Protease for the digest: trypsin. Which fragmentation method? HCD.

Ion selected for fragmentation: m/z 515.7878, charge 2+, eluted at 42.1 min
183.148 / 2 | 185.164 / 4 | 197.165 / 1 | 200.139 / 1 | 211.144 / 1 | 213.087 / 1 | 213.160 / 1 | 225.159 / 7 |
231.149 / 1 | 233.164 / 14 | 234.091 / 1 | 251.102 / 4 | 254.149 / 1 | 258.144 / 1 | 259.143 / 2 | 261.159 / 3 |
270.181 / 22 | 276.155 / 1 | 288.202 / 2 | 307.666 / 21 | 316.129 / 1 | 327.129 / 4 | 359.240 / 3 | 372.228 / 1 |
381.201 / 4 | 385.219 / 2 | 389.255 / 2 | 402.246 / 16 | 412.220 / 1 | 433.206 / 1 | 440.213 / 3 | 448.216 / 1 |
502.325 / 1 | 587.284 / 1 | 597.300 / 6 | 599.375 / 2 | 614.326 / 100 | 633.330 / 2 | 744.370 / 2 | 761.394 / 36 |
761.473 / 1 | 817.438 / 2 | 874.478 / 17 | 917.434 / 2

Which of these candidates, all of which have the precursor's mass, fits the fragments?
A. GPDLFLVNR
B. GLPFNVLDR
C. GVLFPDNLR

(C)

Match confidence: 0.99
Annotation: 185.16 (int(VL-CO)), 213.09 (int(PD)), 213.16 (int(VL)), 233.16 (int(LF-CO)), 259.14 (y4++), 261.16 (int(LF)), 270.18 (b3), 288.20 (y2), 307.67 (y5++), 327.13 (int(PDN)), 381.20 (y6++), 385.22 (y3-NH3), 402.25 (y3), 440.21 (int(PDNL)), 597.30 (y5-NH3), 614.33 (y5), 744.37 (y6-NH3), 761.39 (y6), 874.48 (y7)